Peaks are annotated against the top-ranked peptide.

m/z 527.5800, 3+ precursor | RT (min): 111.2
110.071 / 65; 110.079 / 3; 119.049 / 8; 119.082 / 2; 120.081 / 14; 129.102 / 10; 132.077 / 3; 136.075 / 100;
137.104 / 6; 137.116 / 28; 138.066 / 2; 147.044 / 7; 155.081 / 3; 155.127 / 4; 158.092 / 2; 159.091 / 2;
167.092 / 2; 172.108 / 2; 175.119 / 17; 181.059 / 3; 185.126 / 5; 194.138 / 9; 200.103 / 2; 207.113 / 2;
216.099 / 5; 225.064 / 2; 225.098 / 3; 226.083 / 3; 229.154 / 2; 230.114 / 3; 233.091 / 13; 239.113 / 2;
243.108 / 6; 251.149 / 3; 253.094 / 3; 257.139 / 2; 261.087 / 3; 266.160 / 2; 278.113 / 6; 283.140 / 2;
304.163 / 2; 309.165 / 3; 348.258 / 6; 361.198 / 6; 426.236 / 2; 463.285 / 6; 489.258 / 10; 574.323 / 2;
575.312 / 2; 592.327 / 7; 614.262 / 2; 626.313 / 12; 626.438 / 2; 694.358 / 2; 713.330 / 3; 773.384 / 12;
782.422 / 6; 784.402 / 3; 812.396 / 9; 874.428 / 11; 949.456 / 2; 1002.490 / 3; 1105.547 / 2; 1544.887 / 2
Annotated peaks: 175.119: y1 +R, 361.198: y2 +W, 489.258: y3 +Q, 626.313: y4 +H, 773.384: y5 +F, 874.428: y6 +T, 1002.490: y7 +Q, 278.113: b2 +YN, 158.092: y1-NH3, 261.087: b2-NH3, 230.114: internal TQ, 110.071: immonium H, 120.081: immonium F, 136.075: immonium Y, 159.091: immonium W
Possible identities:
1. YNQ[Deamidated]ATQTFHQWR: strong, 85%
2. YNQATQ[Deamidated]TFHQWR: very weak, 5%
3. YNQATQTFHQWR at M+1: very weak, 5%
Modified residues: deamidation on Q3; Monoisotopic mass: 1579.7168 Da; Error: +0.9 ppm; Share of listed intensity explained: 56%; Cleavages seen: 8 of 11; Protein's organism: Homo sapiens; Order taken from the database: Y1-N2, Q3-T5

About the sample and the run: Species sampled: Homo sapiens. Experimental condition: material: ectopic endometriotic stromal cells; method: SILAC spike-in standard, Q Exactive LC-MS/MS. The proteins underwent trypsin digestion. Peptides were fragmented with HCD.